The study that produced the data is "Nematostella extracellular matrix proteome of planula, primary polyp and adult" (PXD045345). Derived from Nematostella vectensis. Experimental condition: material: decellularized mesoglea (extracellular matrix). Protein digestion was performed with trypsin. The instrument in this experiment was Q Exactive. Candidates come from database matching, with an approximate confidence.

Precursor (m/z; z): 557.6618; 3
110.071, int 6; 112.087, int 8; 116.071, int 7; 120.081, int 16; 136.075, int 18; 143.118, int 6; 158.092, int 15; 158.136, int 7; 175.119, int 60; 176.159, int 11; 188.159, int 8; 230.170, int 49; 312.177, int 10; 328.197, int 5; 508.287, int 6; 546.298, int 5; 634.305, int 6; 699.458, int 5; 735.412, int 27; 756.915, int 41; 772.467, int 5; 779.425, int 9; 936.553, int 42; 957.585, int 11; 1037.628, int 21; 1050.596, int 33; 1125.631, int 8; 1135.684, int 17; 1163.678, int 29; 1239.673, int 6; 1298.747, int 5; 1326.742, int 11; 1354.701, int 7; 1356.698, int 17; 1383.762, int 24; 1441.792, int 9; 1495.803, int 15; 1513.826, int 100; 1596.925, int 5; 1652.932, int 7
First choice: (tmt)-SK(tmt)FDNLYGIR (confidence 99%)
Mass error: +4.7 ppm
Intensity explained: 53%
Precursor neutral mass: 1669.964 Da
Residues the ladder does not order: S1-D4
Fragment assignments: y1 = 175.119; whole tag = 230.170; b4 = 936.553; b5 = 1050.596; b6 = 1163.678; y6 = 735.412; b8 = 1383.762; immonium Y = 136.075; a6 = 1135.684; immonium F = 120.081; y1-NH3 = 158.092; b7 = 1326.742; immonium R-NH3 = 112.087; y4 = 508.287; a7 = 1298.747; y3-NH3 = 328.197